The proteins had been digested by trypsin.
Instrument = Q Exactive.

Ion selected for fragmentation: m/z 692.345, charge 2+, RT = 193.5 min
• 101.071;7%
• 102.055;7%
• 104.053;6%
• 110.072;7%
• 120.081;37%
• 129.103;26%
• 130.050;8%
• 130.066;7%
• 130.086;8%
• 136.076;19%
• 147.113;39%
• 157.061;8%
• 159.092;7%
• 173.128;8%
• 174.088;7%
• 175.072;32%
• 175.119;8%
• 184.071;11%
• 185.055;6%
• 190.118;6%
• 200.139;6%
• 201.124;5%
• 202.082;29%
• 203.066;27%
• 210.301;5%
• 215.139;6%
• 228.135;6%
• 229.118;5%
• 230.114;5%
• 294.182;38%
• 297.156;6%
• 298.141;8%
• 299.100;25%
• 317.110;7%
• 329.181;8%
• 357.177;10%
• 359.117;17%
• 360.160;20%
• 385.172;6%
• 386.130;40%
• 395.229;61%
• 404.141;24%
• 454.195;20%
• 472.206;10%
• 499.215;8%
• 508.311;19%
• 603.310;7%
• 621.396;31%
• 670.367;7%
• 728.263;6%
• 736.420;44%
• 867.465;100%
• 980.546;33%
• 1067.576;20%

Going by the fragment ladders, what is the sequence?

From precursor m/z 692.345 and charge 2+, the neutral mass comes to 1382.675 Da.

For the y series, read from the C-terminus and start from water plus a proton (19.018):
y1 147.113: +128.095 = K
y2 294.182: +147.069 = F
y3 395.229: +101.047 = T
y4 508.311: +113.082 = L/I
y5 621.396: +113.085 = L/I
y6 736.420: +115.024 = D
y7 867.465: +131.045 = M
y8 980.546: +113.081 = L/I
y9 1067.576: +87.030 = S
MH+ minus the last y ion: 316.11 = a gap, not read here

Starting from a proton (1.007), the b series reads from the N-terminus:
b2 203.066: +202.059 = a gap (could be A + M, or D + S, in either order)
b3 317.110: +114.044 = N
b4 404.141: +87.031 = S

The steps fix {202.059}NSLMDLLTFK, where a mass stands for residues that they leave open. Mass does not tell L from I, so L stands for either.

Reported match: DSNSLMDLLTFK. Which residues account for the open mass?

The gap of 202.059 is DS, calculated 202.059.
Total: 1382.675 Da calculated, 1382.675 Da from the precursor.

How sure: 0.99
Peak annotations:
y7: 867.47
y3: 395.23
y6: 736.42
b4-H2O: 386.13
y1: 147.11
y2: 294.18
F immonium: 120.08
y8: 980.55
a2: 175.07
y5: 621.40
internal SN: 202.08
b2: 203.07
y1-H2O: 129.10
b3-H2O: 299.10
b4: 404.14
internal LMD: 360.16
y9: 1067.58
y4: 508.31
internal SN-H2O: 184.07
b5-H2O: 499.22
y1-NH3: 130.09
internal SL-CO: 173.13
b3: 317.11
internal SN-CO: 174.09
b2-H2O: 185.06
M immonium: 104.05
internal LT: 215.14
internal SL: 201.12
internal DL: 229.12